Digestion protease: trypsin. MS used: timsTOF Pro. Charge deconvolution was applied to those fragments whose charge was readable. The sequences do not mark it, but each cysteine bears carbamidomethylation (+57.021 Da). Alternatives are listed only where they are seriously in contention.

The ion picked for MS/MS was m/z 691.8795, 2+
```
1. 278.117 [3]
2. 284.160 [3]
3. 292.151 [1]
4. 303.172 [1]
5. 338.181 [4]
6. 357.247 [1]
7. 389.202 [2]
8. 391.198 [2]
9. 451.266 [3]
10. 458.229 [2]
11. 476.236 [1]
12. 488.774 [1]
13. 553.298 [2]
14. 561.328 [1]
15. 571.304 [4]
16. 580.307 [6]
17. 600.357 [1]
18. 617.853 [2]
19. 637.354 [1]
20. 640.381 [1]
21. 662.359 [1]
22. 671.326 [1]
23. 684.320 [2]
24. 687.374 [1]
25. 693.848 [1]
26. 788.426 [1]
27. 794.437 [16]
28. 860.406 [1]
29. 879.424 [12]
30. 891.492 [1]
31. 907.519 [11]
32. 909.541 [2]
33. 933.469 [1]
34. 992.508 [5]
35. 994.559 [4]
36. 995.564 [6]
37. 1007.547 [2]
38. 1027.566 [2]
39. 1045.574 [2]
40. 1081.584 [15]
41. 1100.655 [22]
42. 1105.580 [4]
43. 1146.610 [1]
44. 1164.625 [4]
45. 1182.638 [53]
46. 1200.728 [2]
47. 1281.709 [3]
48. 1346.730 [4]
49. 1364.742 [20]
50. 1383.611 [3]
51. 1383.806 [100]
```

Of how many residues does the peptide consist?
Peptide length = 11 residues.

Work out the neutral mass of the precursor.
The value is 1381.744 Da, the product of (m/z − 1.00728) and 2.

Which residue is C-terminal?
That is arginine (R).

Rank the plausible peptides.
* TVTSSLK[+86.0368]ELYR [90%]

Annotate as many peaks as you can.
338.181	y2
451.266	y3
580.307	y4
794.437	y5
907.519	y6
994.559	y7
1081.584	y8
1182.638	y9
1281.709	y10
389.202	b4
476.236	b5
1045.574	b9
488.774	y7-18^2
1164.625	y9-18
284.160	b3-18
458.229	b5-18
571.304	b6-18
1027.566	b9-18

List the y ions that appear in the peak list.
y2, y3, y4, y5, y6, y7, y8, y9 and y10.

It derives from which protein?
EH domain-containing protein 2 (Ehd2, Q8BH64), residues 20 to 30.